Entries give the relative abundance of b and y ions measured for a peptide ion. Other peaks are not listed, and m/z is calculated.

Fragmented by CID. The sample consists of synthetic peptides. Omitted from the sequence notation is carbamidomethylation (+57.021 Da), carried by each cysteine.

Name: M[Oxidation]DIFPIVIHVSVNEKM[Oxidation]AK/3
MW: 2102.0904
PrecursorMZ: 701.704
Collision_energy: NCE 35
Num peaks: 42
218.150 1 y2
247.144 1 y4^2+
263.070 8 b2
365.185 1 y3
368.687 1 y6^2+
376.154 27 b3
418.221 1 y7^2+
493.280 1 y4
511.271 1 y9^2+
523.222 7 b4
541.789 2 b9^2+
579.800 2 y10^2+
591.323 1 b10^2+
620.275 1 b5
622.323 1 y5
634.839 1 b11^2+
636.342 4 y11^2+
684.373 7 b12^2+
733.359 1 b6
736.366 1 y6
741.395 1 b13^2+
742.419 1 y13^2+
790.945 66 y14^2+
805.916 1 b14^2+
832.427 4 b7
835.434 1 y7
864.479 100 y15^2+
921.021 26 y16^2+
922.466 13 y8
943.481 1 b16^2+
945.511 2 b8
978.535 6 y17^2+
979.000 6 b17^2+
1021.535 1 y9
1082.570 1 b9
1158.594 1 y10
1181.639 1 b10
1268.671 1 b11
1271.678 1 y11
1367.739 1 b12
1370.746 1 y12
1483.830 1 y13

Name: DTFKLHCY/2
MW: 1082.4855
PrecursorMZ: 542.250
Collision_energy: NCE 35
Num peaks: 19
182.081 3 y1
217.082 8 b2
303.168 1 b5^2+
342.112 73 y2
360.679 4 y5^2+
364.150 3 b3
371.698 9 b6^2+
434.213 49 y6^2+
451.713 100 b7^2+
479.171 29 y3
484.737 77 y7^2+
492.245 6 b4
592.255 29 y4
605.329 13 b5
720.350 37 y5
742.388 97 b6
867.418 30 y6
902.419 4 b7
968.466 1 y7

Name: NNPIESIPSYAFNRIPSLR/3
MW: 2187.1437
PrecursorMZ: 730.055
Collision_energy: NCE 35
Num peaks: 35
229.093 3 b2
288.203 1 y2
293.190 1 y5^2+
326.146 1 b3
371.240 1 y6^2+
375.235 1 y3
428.262 1 y7^2+
439.230 1 b4
472.288 1 y4
501.796 1 y8^2+
537.314 1 y9^2+
568.273 2 b5
585.372 1 y5
618.846 1 y10^2+
662.362 1 y11^2+
710.888 22 y12^2+
741.473 1 y6
767.430 9 y13^2+
768.389 2 b7
810.946 26 y14^2+
855.516 1 y7
858.939 1 b15^2+
865.441 1 b8
875.468 29 y15^2+
907.465 1 b16^2+
950.981 1 b17^2+
952.473 1 b9
980.536 100 y17^2+
1002.584 1 y8
1007.523 1 b18^2+
1037.558 1 y18^2+
1073.621 1 y9
1115.537 1 b10
1186.574 1 b11
1333.642 1 b12

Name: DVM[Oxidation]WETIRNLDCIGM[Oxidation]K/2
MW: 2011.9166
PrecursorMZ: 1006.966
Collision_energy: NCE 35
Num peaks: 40
351.170 6 y3
362.138 3 b3
464.254 3 y4
483.723 1 y8^2+
524.250 1 b8^2+
548.217 2 b4
581.271 1 b9^2+
618.315 1 y10^2+
624.284 48 y5
637.814 1 b10^2+
668.839 2 y11^2+
677.260 4 b5
695.327 2 b11^2+
733.361 2 y12^2+
739.311 8 y6
775.342 4 b12^2+
778.308 4 b6
826.400 8 y13^2+
831.884 3 b13^2+
852.395 4 y7
860.395 7 b14^2+
891.392 5 b7
899.918 12 y14^2+
933.913 12 b15^2+
949.452 39 y15^2+
966.438 79 y8
1047.493 8 b8
1122.539 12 y9
1161.536 4 b9
1235.624 4 y10
1274.620 15 b10
1336.671 13 y11
1389.647 100 b11
1465.714 4 y12
1549.677 9 b12
1651.793 3 y13
1662.761 31 b13
1719.783 7 b14
1866.818 4 b15
1897.897 1 y15